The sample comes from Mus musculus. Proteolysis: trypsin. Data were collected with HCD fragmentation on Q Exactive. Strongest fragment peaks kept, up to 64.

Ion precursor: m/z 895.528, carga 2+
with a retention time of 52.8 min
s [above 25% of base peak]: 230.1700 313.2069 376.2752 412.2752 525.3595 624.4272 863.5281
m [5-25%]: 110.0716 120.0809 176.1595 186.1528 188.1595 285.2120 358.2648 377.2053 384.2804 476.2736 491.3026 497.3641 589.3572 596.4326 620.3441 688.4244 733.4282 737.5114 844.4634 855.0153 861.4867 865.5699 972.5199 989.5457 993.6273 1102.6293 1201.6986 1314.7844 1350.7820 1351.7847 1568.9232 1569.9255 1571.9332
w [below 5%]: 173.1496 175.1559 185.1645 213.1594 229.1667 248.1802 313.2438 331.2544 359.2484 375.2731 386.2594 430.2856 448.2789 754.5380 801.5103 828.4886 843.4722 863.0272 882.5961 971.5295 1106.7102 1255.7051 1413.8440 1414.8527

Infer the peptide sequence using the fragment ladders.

The uncharged mass of the precursor at m/z 895.528 (2+) is 1789.041 Da.

y ladder, read from the C-terminal end, beginning with water plus a proton (19.018):
y1 376.2752: +357.2574 = K(+229.16)
y2 491.3026: +115.0274 = D
y3 620.3441: +129.0415 = E
y4 733.4282: +113.0841 = L/I
y5 861.4867: +128.0585 = Q
y6 989.5457: +128.0590 = Q
y7 1102.6293: +113.0836 = L/I
y8 1201.6986: +99.0693 = V
y9 1314.7844: +113.0858 = L/I
y10 1413.8440: +99.0596 = V
What remains between the final y ion and the whole peptide (MH+)? 376.20 = M(+15.99) with the terminal +229.16

Reading from the N-terminal end, the b series starts at a proton (1.007):
b1 377.2053: +376.1980 = M(+15.99) with the terminal +229.16
b2 476.2736: +99.0683 = V
b3 589.3572: +113.0836 = L/I
b4 688.4244: +99.0672 = V
b5 801.5103: +113.0859 = L/I

The matching sequence is (tmt)-M(ox)VLVLQQLEDK(tmt), which has a calculated mass of 1789.043 Da. Caveat: nothing in these steps tells L from I.

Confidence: very strong
Marked peaks:
tag ion	230.1700
y1-H2O	358.2648
y1-NH3	359.2484
y1	376.2752
b1	377.2053
b2-CH4SO	412.2752
a2	448.2789
b2	476.2736
y2	491.3026
b3-CH4SO	525.3595
b3	589.3572
y3	620.3441
b4-CH4SO	624.4272
b4	688.4244
y4	733.4282
b5-CH4SO	737.5114
b5	801.5103
y5-H2O	843.4722
y5-NH3	844.4634
y5	861.4867
parent-CH4SO++	863.5281
b6-CH4SO	865.5699
y6-H2O	971.5295
y6-NH3	972.5199
y6	989.5457
b7-CH4SO	993.6273
y7	1102.6293
b8-CH4SO	1106.7102
y8	1201.6986
y9	1314.7844
b10-CH4SO	1350.7820
b10-CH4SO iso1	1351.7847
y10	1413.8440
y10 iso1	1414.8527